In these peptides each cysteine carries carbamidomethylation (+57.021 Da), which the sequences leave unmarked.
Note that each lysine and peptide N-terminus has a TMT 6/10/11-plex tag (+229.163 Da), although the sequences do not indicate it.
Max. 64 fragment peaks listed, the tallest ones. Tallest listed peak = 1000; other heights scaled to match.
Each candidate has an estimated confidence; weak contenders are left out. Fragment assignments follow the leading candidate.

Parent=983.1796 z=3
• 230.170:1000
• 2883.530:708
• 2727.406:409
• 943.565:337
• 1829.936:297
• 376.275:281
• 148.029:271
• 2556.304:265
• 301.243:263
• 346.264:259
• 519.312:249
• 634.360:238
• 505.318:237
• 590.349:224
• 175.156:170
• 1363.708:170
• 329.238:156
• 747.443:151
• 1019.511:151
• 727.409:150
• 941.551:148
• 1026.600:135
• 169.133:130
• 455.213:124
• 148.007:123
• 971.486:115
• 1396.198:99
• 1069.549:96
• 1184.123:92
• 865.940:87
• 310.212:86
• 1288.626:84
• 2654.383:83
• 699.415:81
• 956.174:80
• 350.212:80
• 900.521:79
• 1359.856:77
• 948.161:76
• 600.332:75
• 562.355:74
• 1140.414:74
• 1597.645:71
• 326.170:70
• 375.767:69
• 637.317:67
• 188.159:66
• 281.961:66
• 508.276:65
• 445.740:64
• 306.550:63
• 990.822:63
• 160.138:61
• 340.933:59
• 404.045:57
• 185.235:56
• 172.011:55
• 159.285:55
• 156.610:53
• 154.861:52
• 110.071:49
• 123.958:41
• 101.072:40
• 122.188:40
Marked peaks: 376.275 is y1, 505.318 is y2, 634.360 is y3, 747.443 is y4, 943.565 is y6, 329.238 is b1, 519.312 is b2, 590.349 is b3, 727.409 is b4, 445.740 is b5^2+, 1019.511 is b6, 1026.600 is y7-CH4SO, 301.243 is a1, 562.355 is a3, 699.415 is a4, 310.212 is internal PVL, 326.170 is internal PVE, 455.213 is internal PVEE, 110.071 is immonium H, 230.170 is whole tag
Match: VW(kyn)AHYEERPVEEVM(ox)PVLEEK (low); alternatively VW(kyn)AHYEERP(ox)VEEVMPVLEEK (very low)
Neutral mass: 2946.517 Da

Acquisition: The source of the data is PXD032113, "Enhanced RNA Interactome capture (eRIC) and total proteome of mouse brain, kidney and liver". Species of origin: Mus musculus. Peptides were generated by digestion with trypsin. Instrument for these spectra: Orbitrap Fusion Lumos.